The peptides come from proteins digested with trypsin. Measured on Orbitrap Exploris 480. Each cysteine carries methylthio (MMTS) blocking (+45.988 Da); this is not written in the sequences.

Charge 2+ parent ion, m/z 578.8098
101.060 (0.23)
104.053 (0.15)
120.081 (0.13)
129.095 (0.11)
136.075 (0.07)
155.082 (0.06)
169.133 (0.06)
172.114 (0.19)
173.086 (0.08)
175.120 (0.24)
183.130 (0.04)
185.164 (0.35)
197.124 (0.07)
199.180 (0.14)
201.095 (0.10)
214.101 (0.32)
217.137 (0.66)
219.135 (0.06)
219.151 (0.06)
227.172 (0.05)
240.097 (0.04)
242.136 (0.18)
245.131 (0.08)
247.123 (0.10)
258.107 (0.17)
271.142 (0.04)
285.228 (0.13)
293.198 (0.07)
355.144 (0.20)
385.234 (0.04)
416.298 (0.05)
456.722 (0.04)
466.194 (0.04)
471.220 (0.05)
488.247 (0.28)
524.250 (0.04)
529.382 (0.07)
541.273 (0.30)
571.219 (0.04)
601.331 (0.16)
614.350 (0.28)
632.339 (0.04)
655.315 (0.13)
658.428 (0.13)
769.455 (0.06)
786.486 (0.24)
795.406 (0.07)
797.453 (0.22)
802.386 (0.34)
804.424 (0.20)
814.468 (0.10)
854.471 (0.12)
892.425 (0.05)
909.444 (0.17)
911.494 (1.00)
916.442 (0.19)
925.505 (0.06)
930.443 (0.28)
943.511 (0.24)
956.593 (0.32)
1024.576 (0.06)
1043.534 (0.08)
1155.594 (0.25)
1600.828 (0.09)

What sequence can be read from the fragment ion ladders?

Taking the precursor at m/z 578.8098 with its charge of 2+, we get a neutral mass of 1155.605 Da.

y series, C-terminal residue first, counted from water plus a proton (19.018):
y1 175.120: +156.102 = R
y? 541.273: +366.153 = an unread stretch
y? 655.315: +114.042 = N
y? 802.386: +147.071 = F
y? 930.443: +128.057 = Q
y? 1043.534: +113.091 = L/I
Step from the last y ion to MH+: 113.08 = L/I

Partial sequence: LLQFN<366.153>R. I and L are not distinguished.

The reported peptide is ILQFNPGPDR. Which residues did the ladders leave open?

PGPD weighs 366.154, for the gap of 366.153.
Its calculated mass is 1155.604 Da, and the precursor gives 1155.605.

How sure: near certain
Ions assigned: imm. F 120.081, y1 175.120, a2 199.180, b2 227.172, y5^2+ 271.142, y8-18^2+ 456.722, y5-17 524.250, y5 541.273, y6 655.315, y7 802.386, y8 930.443, y9 1043.534